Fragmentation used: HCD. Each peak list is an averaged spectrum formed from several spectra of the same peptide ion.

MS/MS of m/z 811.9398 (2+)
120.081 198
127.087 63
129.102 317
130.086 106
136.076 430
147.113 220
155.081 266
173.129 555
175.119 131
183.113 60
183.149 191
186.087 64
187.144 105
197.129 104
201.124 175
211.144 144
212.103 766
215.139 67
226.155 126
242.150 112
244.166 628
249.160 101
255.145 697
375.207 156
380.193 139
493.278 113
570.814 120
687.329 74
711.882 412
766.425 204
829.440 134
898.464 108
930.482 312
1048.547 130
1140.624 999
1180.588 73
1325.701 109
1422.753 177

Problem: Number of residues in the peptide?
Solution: Residue count: 16.

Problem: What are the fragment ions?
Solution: 1140.624: y10, 212.103: PGG internal, 244.166: y2, 173.129: a2, 711.882: y14++, 129.102: y1-H2O, 930.482: y8, 155.081: PG internal, 147.113: y1, 120.081: imm F, 183.149: PI-CO internal, 1422.753: y14, 201.124: b2, 375.207: y3, 211.144: PI internal, 380.193: PGGAP internal, 829.440: y7, 226.155: y2-H2O, 570.814: y10++, 493.278: PGGAPI internal, 1325.701: y13, 130.086: y1-NH3, 187.144: IT-CO internal, 197.129: VP internal, 215.139: IT internal, 186.087: GGA internal, 127.087: PG-CO internal, 183.113: b2-H2O

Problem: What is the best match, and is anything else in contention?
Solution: TVPGGAPITGFLHMPK
Estimated confidence: 99%
Competing matches: none

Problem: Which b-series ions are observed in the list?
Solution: b2.

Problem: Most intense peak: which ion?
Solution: It is y10 at m/z 1140.624: the last 10 residues (PITGFLHMPK), charge 1+.